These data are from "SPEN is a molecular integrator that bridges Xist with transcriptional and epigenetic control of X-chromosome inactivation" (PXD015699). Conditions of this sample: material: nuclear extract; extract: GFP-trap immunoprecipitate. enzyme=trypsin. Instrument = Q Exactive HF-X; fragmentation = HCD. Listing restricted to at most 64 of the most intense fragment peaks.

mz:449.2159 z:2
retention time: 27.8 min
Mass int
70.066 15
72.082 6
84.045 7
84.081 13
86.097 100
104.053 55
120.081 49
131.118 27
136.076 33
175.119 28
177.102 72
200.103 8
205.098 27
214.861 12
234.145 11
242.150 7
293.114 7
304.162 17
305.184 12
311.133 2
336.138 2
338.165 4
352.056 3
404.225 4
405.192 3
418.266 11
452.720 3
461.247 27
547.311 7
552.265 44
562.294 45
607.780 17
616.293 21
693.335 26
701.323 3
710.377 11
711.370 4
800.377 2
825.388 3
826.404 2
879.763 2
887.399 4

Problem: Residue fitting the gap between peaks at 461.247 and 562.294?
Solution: The spacing comes out at 101.047. That corresponds to threonine (T), residue mass 101.048.

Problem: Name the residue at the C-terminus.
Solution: Residue: arginine (R).

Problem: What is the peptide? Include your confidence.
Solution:
1. GFMTGTQR (prob. 0.99)

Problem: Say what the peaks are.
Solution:
| m/z | ion |
|---|---|
| 84.05 | immonium Q-17 |
| 104.05 | immonium M |
| 120.08 | immonium F |
| 175.12 | y1 |
| 177.10 | a2 |
| 205.10 | b2 |
| 336.14 | b3 |
| 338.17 | y6-18^2 |
| 404.23 | y3 |
| 461.25 | y4 |
| 562.29 | y5 |
| 693.34 | y6 |

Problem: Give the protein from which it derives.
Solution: AT-rich interaction domain 1B (Arid1b, A0A338P6U8), residues 785 to 792.